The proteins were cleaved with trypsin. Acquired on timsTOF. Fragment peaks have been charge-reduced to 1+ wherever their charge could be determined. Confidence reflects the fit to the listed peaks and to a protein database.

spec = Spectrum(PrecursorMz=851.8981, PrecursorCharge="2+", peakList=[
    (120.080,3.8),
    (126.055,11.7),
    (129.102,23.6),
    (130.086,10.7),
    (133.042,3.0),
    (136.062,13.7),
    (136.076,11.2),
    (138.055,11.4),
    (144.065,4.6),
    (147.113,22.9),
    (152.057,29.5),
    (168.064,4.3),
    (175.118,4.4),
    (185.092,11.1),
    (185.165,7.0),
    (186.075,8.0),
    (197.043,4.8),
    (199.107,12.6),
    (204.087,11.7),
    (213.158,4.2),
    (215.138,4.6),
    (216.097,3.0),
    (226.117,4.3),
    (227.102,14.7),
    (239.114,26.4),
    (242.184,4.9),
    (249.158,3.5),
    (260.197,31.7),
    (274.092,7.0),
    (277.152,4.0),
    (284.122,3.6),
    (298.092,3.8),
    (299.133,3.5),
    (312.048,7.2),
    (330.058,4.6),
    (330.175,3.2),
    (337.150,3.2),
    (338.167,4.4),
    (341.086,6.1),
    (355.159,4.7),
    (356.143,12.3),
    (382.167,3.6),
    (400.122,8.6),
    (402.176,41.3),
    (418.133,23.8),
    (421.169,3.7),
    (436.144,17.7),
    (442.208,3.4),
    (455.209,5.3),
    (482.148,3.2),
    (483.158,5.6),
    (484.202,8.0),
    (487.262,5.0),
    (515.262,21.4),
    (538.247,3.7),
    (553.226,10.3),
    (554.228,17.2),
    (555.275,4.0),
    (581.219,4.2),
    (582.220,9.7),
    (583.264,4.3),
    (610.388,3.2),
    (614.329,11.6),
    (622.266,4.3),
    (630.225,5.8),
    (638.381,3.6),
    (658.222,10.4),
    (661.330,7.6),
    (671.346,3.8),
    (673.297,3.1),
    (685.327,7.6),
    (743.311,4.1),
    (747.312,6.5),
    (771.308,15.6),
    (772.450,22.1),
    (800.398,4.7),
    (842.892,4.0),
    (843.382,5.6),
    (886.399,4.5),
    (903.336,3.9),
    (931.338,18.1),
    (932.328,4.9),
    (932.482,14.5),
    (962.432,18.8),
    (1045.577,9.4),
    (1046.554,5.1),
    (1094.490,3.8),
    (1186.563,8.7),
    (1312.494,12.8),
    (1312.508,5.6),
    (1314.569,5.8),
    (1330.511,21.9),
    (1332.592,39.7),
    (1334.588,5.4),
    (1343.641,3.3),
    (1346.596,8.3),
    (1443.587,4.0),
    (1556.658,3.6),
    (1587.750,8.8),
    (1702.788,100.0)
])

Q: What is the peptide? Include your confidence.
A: DSGTC(cam)HLC(cam)PSNTILK, firm

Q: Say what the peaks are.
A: y1-H2O (129.10) | y1-NH3 (130.09) | imm(C(cam)) (133.04) | y1 (147.11) | y2-H2O (242.18) | y2 (260.20) | PSN internal (299.13) | a6 (630.23) | b6 (658.22) | a7 (743.31) | b7 (771.31) | y7 (772.45) | precursor-H2O(2+) (842.89) | precursor-NH3(2+) (843.38) | a8 (903.34) | b8 (931.34) | y8 (932.48) | y9 (1045.58) | b12-H2O (1312.51) | b12 (1330.51) | b13 (1443.59) | b14 (1556.66) | y14 (1587.75) | precursor (1702.79)

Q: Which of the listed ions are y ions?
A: y1, y2, y7, y8, y9 and y14.